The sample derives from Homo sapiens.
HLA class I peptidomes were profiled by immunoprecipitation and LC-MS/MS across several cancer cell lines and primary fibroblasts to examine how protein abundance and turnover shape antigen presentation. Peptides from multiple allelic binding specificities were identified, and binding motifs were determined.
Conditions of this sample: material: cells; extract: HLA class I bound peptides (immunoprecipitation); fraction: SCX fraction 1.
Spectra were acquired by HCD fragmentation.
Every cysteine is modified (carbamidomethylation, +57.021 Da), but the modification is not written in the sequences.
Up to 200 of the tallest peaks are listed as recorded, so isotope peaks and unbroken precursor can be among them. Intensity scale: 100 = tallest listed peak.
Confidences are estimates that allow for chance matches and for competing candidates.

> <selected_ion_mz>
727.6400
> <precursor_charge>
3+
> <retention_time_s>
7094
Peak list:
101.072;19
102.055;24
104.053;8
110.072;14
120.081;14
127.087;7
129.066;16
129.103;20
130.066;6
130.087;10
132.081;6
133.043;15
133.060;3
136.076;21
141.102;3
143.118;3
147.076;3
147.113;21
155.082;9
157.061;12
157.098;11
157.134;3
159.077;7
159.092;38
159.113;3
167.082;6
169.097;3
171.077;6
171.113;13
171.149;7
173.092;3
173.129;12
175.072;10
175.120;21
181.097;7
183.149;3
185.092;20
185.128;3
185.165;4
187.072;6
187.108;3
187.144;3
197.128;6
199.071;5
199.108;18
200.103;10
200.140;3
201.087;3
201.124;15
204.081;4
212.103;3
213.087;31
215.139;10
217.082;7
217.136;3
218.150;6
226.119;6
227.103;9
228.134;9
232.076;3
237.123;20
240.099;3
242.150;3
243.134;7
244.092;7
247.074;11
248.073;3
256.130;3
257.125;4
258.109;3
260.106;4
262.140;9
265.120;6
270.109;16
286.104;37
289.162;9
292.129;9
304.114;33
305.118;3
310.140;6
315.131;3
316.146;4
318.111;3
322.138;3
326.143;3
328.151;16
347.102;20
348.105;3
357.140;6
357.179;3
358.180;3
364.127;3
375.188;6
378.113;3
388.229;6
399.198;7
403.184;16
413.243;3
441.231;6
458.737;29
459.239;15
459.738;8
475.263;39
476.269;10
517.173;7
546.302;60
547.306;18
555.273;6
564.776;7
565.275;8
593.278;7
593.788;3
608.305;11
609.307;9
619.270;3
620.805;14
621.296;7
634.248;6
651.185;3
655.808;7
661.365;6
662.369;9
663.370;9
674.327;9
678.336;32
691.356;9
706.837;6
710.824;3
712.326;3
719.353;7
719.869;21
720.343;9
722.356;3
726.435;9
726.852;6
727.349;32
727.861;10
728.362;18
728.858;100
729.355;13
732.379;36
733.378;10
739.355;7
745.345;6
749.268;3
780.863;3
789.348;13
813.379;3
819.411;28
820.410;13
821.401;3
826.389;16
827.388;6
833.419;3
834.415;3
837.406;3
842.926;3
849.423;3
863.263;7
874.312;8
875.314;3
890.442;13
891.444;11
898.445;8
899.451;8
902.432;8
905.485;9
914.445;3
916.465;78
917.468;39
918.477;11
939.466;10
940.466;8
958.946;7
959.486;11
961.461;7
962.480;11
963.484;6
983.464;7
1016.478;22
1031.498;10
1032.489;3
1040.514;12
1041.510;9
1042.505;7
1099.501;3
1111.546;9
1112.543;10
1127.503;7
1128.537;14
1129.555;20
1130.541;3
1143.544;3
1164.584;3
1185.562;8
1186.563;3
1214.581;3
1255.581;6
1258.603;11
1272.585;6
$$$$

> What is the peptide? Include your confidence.
SSEVCADCSGPDPSWASVNR, very high, 99%

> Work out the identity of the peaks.
102.055 -> E immonium, 133.043 -> C(cam) immonium, 147.076 -> a(2), 157.061 -> b(2)-H2O, 159.092 -> W immonium, 175.072 -> b(2), 175.120 -> y(1), 270.109 -> int GPD, 286.104 -> b(3)-H2O, 289.162 -> y(2), 304.114 -> b(3), 305.118 -> b(3) M+1, 310.140 -> int PDP, 347.102 -> int CAD, 348.105 -> int CAD M+1, 357.140 -> int SGPD, 375.188 -> a(4), 388.229 -> y(3), 403.184 -> b(4), 458.737 -> y(8)++, 459.239 -> y(8)++ M+1, 459.738 -> y(8)++ M+2, 475.263 -> y(4), 476.269 -> y(4) M+1, 546.302 -> y(5), 547.306 -> y(5) M+1, 564.776 -> y(10)++, 565.275 -> y(10)++ M+1, 593.278 -> y(11)++, 634.248 -> b(6), 732.379 -> y(6), 733.378 -> y(6) M+1, 749.268 -> b(7), 819.411 -> y(7), 820.410 -> y(7) M+1, 898.445 -> y(8)-H2O, 899.451 -> y(8)-H2O M+1, 916.465 -> y(8), 917.468 -> y(8) M+1, 918.477 -> y(8) M+2, 1031.498 -> y(9), 1128.537 -> y(10), 1185.562 -> y(11), 1186.563 -> y(11) M+1, 1255.581 -> y(12)-NH3, 1272.585 -> y(12)

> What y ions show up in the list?
y1, y2, y3, y4, y5, y6, y7, y8, y9, y10, y11 and y12.